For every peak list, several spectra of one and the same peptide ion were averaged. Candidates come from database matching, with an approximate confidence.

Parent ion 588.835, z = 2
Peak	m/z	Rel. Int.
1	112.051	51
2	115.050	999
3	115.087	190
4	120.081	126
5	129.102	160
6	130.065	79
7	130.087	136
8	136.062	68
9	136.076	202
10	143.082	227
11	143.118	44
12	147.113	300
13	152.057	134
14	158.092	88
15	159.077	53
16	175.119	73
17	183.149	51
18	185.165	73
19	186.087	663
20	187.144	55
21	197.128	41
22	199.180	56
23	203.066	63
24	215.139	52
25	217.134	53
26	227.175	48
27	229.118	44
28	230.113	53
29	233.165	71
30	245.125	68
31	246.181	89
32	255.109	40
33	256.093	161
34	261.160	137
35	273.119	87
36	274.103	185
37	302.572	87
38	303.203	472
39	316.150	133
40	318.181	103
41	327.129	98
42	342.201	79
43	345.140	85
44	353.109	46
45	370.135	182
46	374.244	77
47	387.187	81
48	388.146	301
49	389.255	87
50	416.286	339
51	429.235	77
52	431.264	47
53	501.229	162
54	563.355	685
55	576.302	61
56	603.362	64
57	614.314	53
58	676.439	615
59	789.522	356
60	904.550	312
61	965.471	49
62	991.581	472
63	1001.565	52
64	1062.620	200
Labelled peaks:
- 147.113: y1 +K
- 246.181: y2 +V
- 303.203: y3 +G
- 416.286: y4 +L
- 563.355: y5 +F
- 676.439: y6 +I
- 789.522: y7 +L
- 904.550: y8 +D
- 991.581: y9 +S
- 1062.620: y10 +A
- 115.050: b1 +(+43.01)-A
- 186.087: b2 +A
- 273.119: b3 +S
- 388.146: b4 +D
- 501.229: b5 +L
- 614.314: b6 +I
- 129.102: y1-18
- 130.087: y1-17
- 255.109: b3-18
- 370.135: b4-18
- 158.092: a2
- 245.125: a3
- 159.077: AS internal
- 199.180: LI-28 internal
- 203.066: SD internal
- 227.175: LI internal
- 229.118: DL internal
- 233.165: IF-28 internal
- 256.093: ASD-18 internal
- 261.160: IF internal
- 274.103: ASD internal
- 316.150: SDL internal
- 318.181: FLG internal
- 342.201: DLI internal
- 374.244: LIF internal
- 387.187: ASDL internal
- 429.235: SDLI internal
- 431.264: IFLG internal
- 120.081: imm(F)
Ranked matches: {"(+43.01)-AASDLIFLGVK": 0.99}
Modified residues: carbamylation on the N-terminus
Monoisotopic mass: 1175.6550 Da
Bonds covered: 10 of 10
Source protein: Malate synthase G (glcB, P37330)
Taxon: Escherichia coli
Order not shown by the fragments: none

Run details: In terms of species, the sample is from Escherichia coli. Spectra were acquired by HCD fragmentation.